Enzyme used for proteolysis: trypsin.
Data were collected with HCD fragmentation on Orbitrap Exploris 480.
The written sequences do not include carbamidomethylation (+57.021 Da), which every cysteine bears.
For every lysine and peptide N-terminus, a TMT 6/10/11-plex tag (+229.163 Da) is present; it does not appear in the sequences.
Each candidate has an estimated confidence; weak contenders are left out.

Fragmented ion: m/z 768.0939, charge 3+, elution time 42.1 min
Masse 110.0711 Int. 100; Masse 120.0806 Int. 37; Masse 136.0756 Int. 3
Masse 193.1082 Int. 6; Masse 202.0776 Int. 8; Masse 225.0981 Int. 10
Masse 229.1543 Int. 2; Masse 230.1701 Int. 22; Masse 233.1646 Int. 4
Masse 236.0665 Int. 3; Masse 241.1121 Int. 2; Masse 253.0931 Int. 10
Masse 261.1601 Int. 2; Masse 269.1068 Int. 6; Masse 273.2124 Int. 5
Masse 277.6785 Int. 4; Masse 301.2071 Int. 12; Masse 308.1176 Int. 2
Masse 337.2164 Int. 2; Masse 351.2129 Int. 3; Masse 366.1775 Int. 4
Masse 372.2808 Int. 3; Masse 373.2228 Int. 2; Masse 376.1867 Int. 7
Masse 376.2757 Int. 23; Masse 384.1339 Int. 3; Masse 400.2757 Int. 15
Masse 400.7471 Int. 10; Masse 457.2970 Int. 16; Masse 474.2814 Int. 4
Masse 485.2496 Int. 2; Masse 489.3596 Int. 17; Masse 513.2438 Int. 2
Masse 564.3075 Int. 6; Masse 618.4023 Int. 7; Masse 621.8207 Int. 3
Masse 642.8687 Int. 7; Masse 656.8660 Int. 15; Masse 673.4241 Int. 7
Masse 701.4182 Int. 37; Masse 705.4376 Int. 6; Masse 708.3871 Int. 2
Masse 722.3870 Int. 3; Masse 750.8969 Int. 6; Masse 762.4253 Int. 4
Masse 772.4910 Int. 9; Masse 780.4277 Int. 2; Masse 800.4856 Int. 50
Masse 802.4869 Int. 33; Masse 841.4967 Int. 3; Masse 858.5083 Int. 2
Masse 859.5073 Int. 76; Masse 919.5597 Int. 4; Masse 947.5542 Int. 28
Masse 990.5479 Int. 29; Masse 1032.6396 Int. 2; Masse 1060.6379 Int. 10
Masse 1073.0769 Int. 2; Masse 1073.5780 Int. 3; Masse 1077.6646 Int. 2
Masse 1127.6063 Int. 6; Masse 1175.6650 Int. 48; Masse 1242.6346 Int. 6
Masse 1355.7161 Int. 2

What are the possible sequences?
* AVGPFVFIDHMGPSELK	high, 99%

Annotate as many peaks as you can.
376.2757 -> y(1); 489.3596 -> y(2); 618.4023 -> y(3); 705.4376 -> y(4); 802.4869 -> y(5); 859.5073 -> y(6); 990.5479 -> y(7); 1127.6063 -> y(8); 564.3075 -> y(8)++; 1242.6346 -> y(9); 621.8207 -> y(9)++; 1355.7161 -> y(10); 301.2071 -> b(1); 400.2757 -> b(2); 457.2970 -> b(3); 701.4182 -> b(5); 800.4856 -> b(6); 947.5542 -> b(7); 1060.6379 -> b(8); 1175.6650 -> b(9); 656.8660 -> b(10)++; 722.3870 -> b(11)++; 750.8969 -> b(12)++; 841.4967 -> y(6)-H2O; 273.2124 -> a(1); 372.2808 -> a(2); 673.4241 -> a(5); 772.4910 -> a(6); 919.5597 -> a(7); 1032.6396 -> a(8); 762.4253 -> p-NH3+++; 225.0981 -> int. DH-CO; 233.1646 -> int. FI-CO; 241.1121 -> int. HM-CO; 253.0931 -> int. DH; 261.1601 -> int. FI; 269.1068 -> int. HM; 366.1775 -> int. IDH; 376.1867 -> int. FID; 384.1339 -> int. DHM; 513.2438 -> int. FIDH; 110.0711 -> imm. H; 120.0806 -> imm. F; 230.1701 -> intact tag

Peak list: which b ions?
b1, b2, b3, b5, b6, b7, b8, b9, b10, b11 and b12.

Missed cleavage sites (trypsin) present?
None were missed.